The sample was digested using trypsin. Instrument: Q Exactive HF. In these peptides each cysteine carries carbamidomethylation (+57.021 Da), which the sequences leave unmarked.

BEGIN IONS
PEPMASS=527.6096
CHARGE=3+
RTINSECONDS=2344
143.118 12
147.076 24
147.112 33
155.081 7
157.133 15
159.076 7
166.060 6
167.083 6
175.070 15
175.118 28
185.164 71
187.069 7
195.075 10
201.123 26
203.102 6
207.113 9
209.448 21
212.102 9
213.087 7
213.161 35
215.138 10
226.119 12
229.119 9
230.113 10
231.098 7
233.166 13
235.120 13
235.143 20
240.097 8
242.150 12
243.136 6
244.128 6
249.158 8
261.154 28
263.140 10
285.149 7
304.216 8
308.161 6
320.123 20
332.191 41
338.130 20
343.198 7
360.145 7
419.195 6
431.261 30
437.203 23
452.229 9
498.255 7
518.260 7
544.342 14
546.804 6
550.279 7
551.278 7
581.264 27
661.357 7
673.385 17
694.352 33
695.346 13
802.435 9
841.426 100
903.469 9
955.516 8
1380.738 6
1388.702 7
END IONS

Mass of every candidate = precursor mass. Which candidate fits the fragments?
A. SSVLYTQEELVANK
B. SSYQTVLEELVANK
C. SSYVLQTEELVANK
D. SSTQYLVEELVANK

SSYVLQTEELVANK, candidate C. How many b and y ions match? 9 for A, 9 for B, 12 for C and 8 for D.

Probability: 99%
Labelled peaks:
mz,ion
147.11,y1
261.15,y2
332.19,y3
431.26,y4
544.34,y5
673.39,y6
802.44,y7
903.47,y8
175.07,b2
338.13,b3
437.20,b4
550.28,b5
244.13,y2-17
320.12,b3-18
419.20,b4-18
147.08,a2
343.20,int LQT